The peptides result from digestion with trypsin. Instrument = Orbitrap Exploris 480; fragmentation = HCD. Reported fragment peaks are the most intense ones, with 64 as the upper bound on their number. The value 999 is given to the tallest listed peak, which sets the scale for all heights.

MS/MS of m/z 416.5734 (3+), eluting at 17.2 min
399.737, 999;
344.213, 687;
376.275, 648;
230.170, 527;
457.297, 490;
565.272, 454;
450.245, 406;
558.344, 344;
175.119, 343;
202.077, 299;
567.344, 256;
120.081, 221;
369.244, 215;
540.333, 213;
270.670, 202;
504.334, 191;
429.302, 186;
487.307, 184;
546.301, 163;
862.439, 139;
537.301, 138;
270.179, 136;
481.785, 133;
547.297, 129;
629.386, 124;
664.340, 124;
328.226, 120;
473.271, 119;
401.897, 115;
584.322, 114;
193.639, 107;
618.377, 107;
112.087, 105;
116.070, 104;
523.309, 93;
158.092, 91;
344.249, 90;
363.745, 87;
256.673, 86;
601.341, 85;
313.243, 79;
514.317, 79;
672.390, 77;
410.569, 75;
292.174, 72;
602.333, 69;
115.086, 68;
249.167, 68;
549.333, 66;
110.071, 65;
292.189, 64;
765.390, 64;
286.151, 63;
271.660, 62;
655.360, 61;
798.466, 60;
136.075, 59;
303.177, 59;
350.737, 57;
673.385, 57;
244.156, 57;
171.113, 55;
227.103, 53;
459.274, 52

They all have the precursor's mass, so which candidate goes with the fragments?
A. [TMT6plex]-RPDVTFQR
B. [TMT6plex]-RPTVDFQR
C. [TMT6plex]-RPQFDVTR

Result: B, [TMT6plex]-RPTVDFQR. b and y ions that find a matching peak: 10 for A, 12 for B and 5 for C.

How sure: almost certain, 99%
Fragment ions: 112.09 -> imm R-NH3; 120.08 -> imm F; 158.09 -> y1-NH3; 175.12 -> y1; 193.64 -> b1++; 230.17 -> tag ion; 286.15 -> y2-NH3; 303.18 -> y2; 399.74 -> b5++; 410.57 -> precursor-H2O+++; 450.25 -> y3; 473.27 -> b6++; 537.30 -> b7++; 565.27 -> y4; 567.34 -> b3-NH3; 664.34 -> y5; 765.39 -> y6; 798.47 -> b5; 862.44 -> y7